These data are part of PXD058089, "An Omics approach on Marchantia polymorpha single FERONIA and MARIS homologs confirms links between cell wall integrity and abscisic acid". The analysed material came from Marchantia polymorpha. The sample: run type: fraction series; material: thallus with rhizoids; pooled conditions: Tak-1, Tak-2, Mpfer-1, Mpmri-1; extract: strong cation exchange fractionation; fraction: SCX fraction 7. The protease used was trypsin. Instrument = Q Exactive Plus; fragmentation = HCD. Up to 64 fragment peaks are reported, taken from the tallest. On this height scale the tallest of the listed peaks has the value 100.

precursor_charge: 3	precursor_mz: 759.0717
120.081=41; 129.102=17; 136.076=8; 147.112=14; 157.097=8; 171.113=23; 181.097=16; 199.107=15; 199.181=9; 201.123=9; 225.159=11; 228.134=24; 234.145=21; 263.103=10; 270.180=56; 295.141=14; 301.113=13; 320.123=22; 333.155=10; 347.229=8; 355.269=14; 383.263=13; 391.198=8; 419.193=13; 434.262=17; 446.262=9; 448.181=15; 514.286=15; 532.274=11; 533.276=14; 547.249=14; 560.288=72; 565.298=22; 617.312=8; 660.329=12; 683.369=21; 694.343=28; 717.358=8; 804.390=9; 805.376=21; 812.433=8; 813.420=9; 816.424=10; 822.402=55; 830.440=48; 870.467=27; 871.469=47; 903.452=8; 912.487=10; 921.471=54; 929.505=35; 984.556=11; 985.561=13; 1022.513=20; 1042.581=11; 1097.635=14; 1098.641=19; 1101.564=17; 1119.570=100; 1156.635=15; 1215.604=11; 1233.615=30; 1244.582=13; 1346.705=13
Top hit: VGLIDGQFVINPTVQEMSLSK (almost certain)
PTMs: none
Molecular formula: C101H167N25O32S
Calculated mass: 2274.1930 Da
Intensity explained: 75%
Bond coverage: 17 of 20
Measured neutral mass: 2274.193 Da
Residues whose order the peaks leave open: V1-G2, D5-Q7
Identified fragments:
120.081=41 "immonium F"; 129.102=17 "a2"; 136.076=8 "?"; 147.112=14 "y1"; 157.097=8 "b2"; 171.113=23 "int(GL)"; 181.097=16 "int(PT-H2O)"; 199.107=15 "int(PT)"; 199.181=9 "?"; 201.123=9 "int(TV)"; 225.159=11 "?"; 228.134=24 "int(IN)"; 234.145=21 "y2"; 263.103=10 "?"; 270.180=56 "b3"; 295.141=14 "?"; 301.113=13 "int(DGQ)"; 320.123=22 "?"; 333.155=10 "int(GQF)"; 347.229=8 "y3"; 355.269=14 "a4"; 383.263=13 "b4"; 391.198=8 "?"; 419.193=13 "int(MSLS)"; 434.262=17 "y4"; 446.262=9 "?"; 448.181=15 "int(DGQF)"; 514.286=15 "?"; 532.274=11 "?"; 533.276=14 "?"; 547.249=14 "?"; 560.288=72 "y10++"; 565.298=22 "y5"; 617.312=8 "y11++"; 660.329=12 "?"; 683.369=21 "b7"; 694.343=28 "y6"; 717.358=8 "?"; 804.390=9 "y7-H2O"; 805.376=21 "y7-NH3"; 812.433=8 "b8-H2O"; 813.420=9 "b8-NH3"; 816.424=10 "?"; 822.402=55 "y7"; 830.440=48 "b8"; 870.467=27 "?"; 871.469=47 "?"; 903.452=8 "y8-H2O"; 912.487=10 "b9-NH3"; 921.471=54 "y8"; 929.505=35 "b9"; 984.556=11 "?"; 985.561=13 "?"; 1022.513=20 "y9"; 1042.581=11 "b10"; 1097.635=14 "?"; 1098.641=19 "?"; 1101.564=17 "y10-H2O"; 1119.570=100 "y10"; 1156.635=15 "b11"; 1215.604=11 "y11-H2O"; 1233.615=30 "y11"; 1244.582=13 "?"; 1346.705=13 "y12"